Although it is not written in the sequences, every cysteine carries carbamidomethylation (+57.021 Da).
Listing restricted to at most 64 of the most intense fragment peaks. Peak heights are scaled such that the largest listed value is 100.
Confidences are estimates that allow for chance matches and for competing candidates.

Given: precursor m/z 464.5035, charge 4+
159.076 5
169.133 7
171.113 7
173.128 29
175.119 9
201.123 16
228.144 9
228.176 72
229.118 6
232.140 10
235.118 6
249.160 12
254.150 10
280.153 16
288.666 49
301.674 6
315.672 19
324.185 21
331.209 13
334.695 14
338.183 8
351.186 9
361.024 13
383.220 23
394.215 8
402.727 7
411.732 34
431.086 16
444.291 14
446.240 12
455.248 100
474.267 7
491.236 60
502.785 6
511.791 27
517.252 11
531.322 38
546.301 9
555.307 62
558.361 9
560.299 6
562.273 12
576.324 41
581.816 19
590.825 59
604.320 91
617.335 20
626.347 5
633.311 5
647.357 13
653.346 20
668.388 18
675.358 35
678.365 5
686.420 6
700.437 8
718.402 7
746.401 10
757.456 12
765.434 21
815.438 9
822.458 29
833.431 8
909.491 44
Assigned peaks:
m/z 175.119: y1
m/z 232.140: y2
m/z 331.209: y3
m/z 444.291: y4
m/z 531.322: y5
m/z 668.388: y6
m/z 334.695: y6++
m/z 765.434: y7
m/z 383.220: y7++
m/z 822.458: y8
m/z 411.732: y8++
m/z 909.491: y9
m/z 455.248: y9++
m/z 511.791: y10++
m/z 555.307: y11++
m/z 590.825: y12++
m/z 394.215: y12+++
m/z 626.347: y13++
m/z 491.236: b4
m/z 604.320: b5
m/z 675.358: b6
m/z 338.183: b6++
m/z 746.401: b7
m/z 833.431: b8
m/z 402.727: y8-H2O++
m/z 446.240: y9-H2O++
m/z 502.785: y10-H2O++
m/z 546.301: y11-H2O++
m/z 581.816: y12-H2O++
m/z 617.335: y13-H2O++
m/z 576.324: a5
m/z 718.402: a7
m/z 159.076: internal AS
m/z 173.128: internal SL-CO
m/z 201.123: internal SL
m/z 235.118: internal PH
Possible identities: {"YRGNLAASLSGPHSIVGR": "very strong, 99%"}
Modified residues: none | Chemical formula: C80H131N27O24 | Mass error: -0.6 ppm | Bonds covered: 14 of 17 | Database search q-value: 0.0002 | Organism: Equus caballus | Neutral mass: 1853.985 Da | Residues whose order the peaks leave open: Y1-N4

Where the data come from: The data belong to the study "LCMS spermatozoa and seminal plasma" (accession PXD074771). The sample derives from Equus caballus. The sample: material: spermatozoa (semen pellet). Proteins were cut into peptides with trypsin. The instrument was Q Exactive HF, and the fragmentation method was HCD.